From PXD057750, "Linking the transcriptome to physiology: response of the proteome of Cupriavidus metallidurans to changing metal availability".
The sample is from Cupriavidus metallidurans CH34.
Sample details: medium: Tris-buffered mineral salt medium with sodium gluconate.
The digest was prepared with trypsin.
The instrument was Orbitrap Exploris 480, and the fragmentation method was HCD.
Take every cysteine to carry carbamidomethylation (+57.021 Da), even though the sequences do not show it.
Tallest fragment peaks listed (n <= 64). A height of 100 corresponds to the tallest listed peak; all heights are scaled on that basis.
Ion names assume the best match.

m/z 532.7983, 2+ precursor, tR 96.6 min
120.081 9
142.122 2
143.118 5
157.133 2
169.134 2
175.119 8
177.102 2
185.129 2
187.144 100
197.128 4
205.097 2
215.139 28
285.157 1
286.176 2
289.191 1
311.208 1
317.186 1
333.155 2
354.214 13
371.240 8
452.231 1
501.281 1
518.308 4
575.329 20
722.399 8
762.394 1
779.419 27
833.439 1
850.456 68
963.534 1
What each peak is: y(1)+ 175.12, y(3)+ 371.24, y(4)+ 518.31, y(5)+ 575.33, y(6)+ 722.40, y(7)+ 779.42, y(8)+ 850.46, y(9)+ 963.53, b(2)+ 215.14, b(3)+ 286.18, y(3)-NH3+ 354.21, y(4)-NH3+ 501.28, y(7)-NH3+ 762.39, b(2)-H2O+ 197.13, a(2)+ 187.14, internal LA-CO 157.13, internal GF-CO 177.10, internal LA 185.13, internal GF 205.10, internal AGFG 333.16, immonium F 120.08
Match: TLAGFGFPVR 0.99
Calculated monoisotopic mass: 1063.5815 Da
Mass error: +0.5 ppm
Bond coverage: 8 of 9
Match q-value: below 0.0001
Protein: 2-ketoacid reductase (ycdW, Q1LS72)
Protein positions: 155-164